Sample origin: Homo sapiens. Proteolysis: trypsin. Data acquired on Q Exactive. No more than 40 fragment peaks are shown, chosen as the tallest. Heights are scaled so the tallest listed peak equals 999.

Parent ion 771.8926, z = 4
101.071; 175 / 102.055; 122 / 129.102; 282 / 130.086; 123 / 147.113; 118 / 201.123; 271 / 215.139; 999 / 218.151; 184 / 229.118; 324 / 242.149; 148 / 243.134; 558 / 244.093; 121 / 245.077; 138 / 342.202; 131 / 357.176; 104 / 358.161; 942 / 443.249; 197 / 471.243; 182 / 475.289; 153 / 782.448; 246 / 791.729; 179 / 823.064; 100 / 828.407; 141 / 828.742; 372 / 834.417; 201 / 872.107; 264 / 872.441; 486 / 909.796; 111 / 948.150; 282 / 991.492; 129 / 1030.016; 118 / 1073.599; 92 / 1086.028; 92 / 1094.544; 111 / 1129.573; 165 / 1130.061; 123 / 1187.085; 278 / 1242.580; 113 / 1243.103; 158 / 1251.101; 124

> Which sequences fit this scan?
LEDLLQDAQDEKEQLNEYKGHLSGLAK
Certainty: almost certain, 99%
Lower-ranked matches: none

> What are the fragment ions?
147.113 y1 +K; 218.151 y2 +A; 475.289 y5 +SGL; 782.448 y8 +GHL; 1073.599 y10 +YK; 1030.016 y18++; 1129.573 y20++ +AQ; 1187.085 y21++ +D; 791.729 y21+++; 1251.101 y22++ +Q; 834.417 y22+++; 872.107 y23+++ +L; 909.796 y24+++ +L; 948.150 y25+++ +D; 243.134 b2 +LE; 358.161 b3 +D; 471.243 b4 +L; 828.407 b14++; 129.102 y1-H2O; 130.086 y1-NH3; 201.123 y2-NH3; 1242.580 y22-NH3++; 215.139 a2; 443.249 a4; 229.118 internal-DL; 242.149 internal-LQ; 244.093 internal-QD; 245.077 internal-ED; 342.202 internal-DLL; 357.176 internal-LQD; 101.071 imm. Q; 102.055 imm. E; 872.441 y23+++ isotope

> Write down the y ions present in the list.
y1, y2, y5, y8, y10, y18, y20, y21, y22, y23, y24 and y25.

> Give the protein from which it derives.
Plectin (PLEC, Q15149), residues 897 to 923.

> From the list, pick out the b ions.
b2, b3, b4 and b14.

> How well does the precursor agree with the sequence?
That is an error of +0.1 ppm, since the calculated m/z is 771.8926.